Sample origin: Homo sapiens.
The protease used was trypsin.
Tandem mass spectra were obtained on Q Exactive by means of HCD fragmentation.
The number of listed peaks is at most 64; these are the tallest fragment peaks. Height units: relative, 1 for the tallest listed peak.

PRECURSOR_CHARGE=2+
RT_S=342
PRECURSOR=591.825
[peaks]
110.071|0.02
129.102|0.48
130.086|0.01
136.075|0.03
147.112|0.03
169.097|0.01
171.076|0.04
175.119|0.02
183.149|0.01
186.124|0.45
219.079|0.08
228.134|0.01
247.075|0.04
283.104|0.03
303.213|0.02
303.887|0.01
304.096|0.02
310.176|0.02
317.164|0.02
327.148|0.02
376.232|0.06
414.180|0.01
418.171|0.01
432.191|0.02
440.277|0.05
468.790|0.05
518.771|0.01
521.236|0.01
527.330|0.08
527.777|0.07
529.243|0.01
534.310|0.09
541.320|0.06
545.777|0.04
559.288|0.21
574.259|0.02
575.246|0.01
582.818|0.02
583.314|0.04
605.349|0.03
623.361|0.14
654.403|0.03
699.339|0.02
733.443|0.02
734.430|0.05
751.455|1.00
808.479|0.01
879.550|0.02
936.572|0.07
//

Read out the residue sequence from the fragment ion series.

With m/z 591.825 and charge 2+, the precursor has a neutral mass of 1181.635 Da.

y series (read from the C-terminus; start 19.018, water plus a proton):
y1 147.112: +128.094 = K
y2 303.213: +156.101 = R
y3 440.277: +137.064 = H
y4 541.320: +101.043 = T
y5 654.403: +113.083 = L/I
y6 751.455: +97.052 = P
y7 879.550: +128.095 = K
y8 936.572: +57.022 = G
Remaining mass between the last y ion and MH+: 246.07 = possibly D + M (order not shown)

b ions read from the N-terminal end; the starting point is a proton (1.007):
b2 247.075: +246.068 = possibly D + M (order not shown)
b3 304.096: +57.021 = G
b4 432.191: +128.095 = K
b5 529.243: +97.052 = P

Reading, N- to C-terminus: {246.068}GKPLTHRK (unresolved stretches are given as masses). Mass does not tell L from I, so L stands for either.

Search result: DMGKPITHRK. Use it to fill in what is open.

246.068 Da is DM, whose residues add up to 246.067.
The peptide's calculated mass is 1181.634 Da.

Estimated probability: 0.99
Peak annotations: 110.07 immonium H; 129.10 y1-H2O; 130.09 y1-NH3; 147.11 y1; 186.12 internal GK; 219.08 a2; 247.08 b2; 303.21 y2; 304.10 b3; 317.16 internal MGK; 376.23 y6(2+); 414.18 b4-H2O; 432.19 b4; 440.28 y3; 468.79 y8(2+); 518.77 b9(2+); 529.24 b5; 534.31 y9(2+); 541.32 y4; 582.82 precursor-H2O(2+); 583.31 precursor-NH3(2+); 605.35 internal PITHR; 654.40 y5; 733.44 y6-H2O; 734.43 y6-NH3; 751.46 y6; 879.55 y7; 936.57 y8